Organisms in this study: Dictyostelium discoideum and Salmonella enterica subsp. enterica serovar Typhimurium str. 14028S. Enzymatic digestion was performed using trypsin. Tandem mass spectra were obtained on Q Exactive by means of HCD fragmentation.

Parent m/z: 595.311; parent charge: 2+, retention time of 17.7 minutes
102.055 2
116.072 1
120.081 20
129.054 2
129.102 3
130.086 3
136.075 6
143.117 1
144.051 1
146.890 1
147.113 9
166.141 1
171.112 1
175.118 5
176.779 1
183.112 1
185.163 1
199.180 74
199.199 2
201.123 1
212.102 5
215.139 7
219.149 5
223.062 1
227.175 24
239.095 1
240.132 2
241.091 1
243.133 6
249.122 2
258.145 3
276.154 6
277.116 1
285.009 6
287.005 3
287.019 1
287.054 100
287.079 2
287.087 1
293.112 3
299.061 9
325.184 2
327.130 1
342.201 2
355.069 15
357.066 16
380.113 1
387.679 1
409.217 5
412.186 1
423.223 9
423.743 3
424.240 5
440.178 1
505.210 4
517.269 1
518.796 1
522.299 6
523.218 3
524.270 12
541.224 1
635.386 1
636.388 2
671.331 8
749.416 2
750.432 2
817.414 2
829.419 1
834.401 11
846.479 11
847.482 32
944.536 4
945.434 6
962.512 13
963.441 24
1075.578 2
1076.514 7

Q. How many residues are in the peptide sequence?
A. 9 amino acid residues.

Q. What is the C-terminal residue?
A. It is lysine (K).

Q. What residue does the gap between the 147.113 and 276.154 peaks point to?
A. It works out to 129.041, which fits glutamate (E) (residue mass 129.043).

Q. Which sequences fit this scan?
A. LLEYFTFEK, 0.99

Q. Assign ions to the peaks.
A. 147.113 = y1 +K, 276.154 = y2 +E, 423.223 = y3 +F, 524.270 = y4 +T, 671.331 = y5 +F, 834.401 = y6 +Y, 963.441 = y7 +E, 227.175 = b2 +LL, 129.102 = y1-H2O, 130.086 = y1-NH3, 258.145 = y2-H2O, 945.434 = y7-H2O, 199.180 = a2, 215.139 = int LE-CO, 243.133 = int LE, 249.122 = int FT, 277.116 = int FE, 293.112 = int EY, 412.186 = int YFT, 440.178 = int EYF, 541.224 = int EYFT, 102.055 = imm. E, 120.081 = imm. F, 136.075 = imm. Y
Another precursor seems to contribute: LLDPNIISFR, 2+, precursor 594.34. Ions: 175.118 = y1, 342.201 = b3, 409.217 = y3, 522.299 = y4, 635.386 = y5, 846.479 = y7